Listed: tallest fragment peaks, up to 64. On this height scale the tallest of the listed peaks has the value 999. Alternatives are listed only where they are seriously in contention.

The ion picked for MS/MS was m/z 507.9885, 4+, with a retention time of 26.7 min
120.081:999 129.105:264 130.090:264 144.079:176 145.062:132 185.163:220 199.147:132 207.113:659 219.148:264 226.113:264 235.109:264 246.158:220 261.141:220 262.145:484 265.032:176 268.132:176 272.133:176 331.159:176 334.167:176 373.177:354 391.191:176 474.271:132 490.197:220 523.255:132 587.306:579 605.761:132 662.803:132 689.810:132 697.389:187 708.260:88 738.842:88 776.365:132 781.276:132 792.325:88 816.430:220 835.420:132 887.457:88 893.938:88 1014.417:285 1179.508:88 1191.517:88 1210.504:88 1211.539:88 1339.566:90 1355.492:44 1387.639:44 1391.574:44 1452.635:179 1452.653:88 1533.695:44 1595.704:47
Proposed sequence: GSVSFVIDC[+305.0682]TKPVEDK
Certainty: weak
Fragment ions: 120.081 is Imm-F, 145.062 is b2, 331.159 is b4, 373.177 is y3-H2O, 587.306 is y5, 697.389 is y6-H2O, 776.365 is y11^2, 816.430 is y7, 1339.566 is y9, 1452.635 is y10, 1533.695 is y11-H2O

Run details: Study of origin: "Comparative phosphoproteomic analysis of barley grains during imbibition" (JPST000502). The sample: organism: Hordeum vulgare; strain: Golden Promise; material: embryo; extract: phosphopeptide enrichment (HAMMOC, titania). Cleaved with trypsin. Spectra from TripleTOF 5600.